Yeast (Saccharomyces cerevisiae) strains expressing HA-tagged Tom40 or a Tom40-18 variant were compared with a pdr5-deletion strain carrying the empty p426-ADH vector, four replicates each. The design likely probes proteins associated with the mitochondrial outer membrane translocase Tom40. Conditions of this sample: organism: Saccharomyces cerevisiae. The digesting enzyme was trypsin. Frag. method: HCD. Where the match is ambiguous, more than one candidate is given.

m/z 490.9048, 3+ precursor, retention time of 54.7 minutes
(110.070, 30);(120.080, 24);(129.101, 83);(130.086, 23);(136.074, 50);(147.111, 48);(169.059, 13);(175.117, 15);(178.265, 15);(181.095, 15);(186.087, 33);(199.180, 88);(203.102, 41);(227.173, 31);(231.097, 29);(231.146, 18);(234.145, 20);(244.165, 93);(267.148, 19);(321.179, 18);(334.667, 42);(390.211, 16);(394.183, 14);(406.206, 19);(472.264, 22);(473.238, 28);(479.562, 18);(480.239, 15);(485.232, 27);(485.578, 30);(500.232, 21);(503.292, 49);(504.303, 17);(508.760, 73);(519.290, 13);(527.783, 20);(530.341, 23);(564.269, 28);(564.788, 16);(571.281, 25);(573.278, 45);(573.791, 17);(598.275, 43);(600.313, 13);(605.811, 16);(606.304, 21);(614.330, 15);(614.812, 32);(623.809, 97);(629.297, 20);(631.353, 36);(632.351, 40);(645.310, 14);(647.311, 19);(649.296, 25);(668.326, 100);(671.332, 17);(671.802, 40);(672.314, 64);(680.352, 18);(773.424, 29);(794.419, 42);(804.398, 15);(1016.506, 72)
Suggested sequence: KFFENHPSYSSK (0.99)
Modified residues: none
Precursor error: -0.9 ppm
Matched intensity: 29%
Bond coverage: 7 of 11
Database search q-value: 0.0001
Observed mass: 1469.693 Da
Ions assigned:
y1 +K 147.111
y2 +S 234.145
y3 +S 321.179
y5 +SY 571.281
y6 +P 668.326
y6^2 334.667
y10^2 598.275
y11^2 +F 671.802
y1-H2O 129.101
y1-NH3 130.086
b5-NH3 649.296
precursor-NH3^3 485.232
immonium H 110.070
immonium F 120.080
immonium Y 136.074